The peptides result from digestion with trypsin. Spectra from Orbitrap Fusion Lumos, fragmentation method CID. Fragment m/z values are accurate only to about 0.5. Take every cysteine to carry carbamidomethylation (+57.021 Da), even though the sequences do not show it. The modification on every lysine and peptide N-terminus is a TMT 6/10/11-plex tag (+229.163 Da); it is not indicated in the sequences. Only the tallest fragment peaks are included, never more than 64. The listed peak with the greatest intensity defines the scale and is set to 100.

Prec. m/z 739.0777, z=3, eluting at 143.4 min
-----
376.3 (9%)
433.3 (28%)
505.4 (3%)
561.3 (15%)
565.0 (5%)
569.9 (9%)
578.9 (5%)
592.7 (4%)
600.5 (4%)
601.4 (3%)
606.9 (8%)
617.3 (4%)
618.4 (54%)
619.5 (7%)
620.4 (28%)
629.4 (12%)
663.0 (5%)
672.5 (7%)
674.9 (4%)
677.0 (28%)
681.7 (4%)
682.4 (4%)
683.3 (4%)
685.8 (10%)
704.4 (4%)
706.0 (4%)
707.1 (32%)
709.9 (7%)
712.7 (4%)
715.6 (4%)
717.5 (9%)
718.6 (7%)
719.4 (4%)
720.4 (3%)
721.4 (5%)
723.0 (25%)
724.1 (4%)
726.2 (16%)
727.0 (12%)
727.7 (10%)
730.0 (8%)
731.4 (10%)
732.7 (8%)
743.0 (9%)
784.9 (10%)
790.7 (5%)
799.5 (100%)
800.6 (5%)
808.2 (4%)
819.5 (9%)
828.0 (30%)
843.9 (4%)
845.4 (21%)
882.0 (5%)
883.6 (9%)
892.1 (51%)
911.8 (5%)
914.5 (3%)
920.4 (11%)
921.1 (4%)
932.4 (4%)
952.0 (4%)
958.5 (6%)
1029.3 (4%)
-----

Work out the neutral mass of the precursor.
Computed: 2214.211 Da. Method: (m/z − 1.00728) × 3.

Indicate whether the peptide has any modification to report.
No modifications to list.

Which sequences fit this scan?
IHNDVNSFTINLGQGK
Match probability: 99%

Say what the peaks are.
b12++ at 799.5 | y4 at 618.4 | b14++ at 892.1 | b13++ at 828.0 | b9-H2O++ at 620.4 | b10-H2O++ at 677.0 | y2 at 433.3 | y6 at 845.4 | y3 at 561.3 | b9++ at 629.4 | b15++ at 920.4 | b10++ at 685.8 | y5 at 731.4 | b8-H2O++ at 569.9 | b11++ at 743.0 | y1 at 376.3 | y4 isotope at 619.5 | y7 at 958.5 | b8++ at 578.9 | y11++ at 704.4

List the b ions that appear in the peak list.
b8, b9, b10, b11, b12, b13, b14 and b15.

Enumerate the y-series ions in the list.
y1, y2, y3, y4, y5, y6, y7 and y11.

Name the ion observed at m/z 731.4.
Peak at m/z 731.4, assigned y5: the last 5 residues (LGQGK), charge 1+.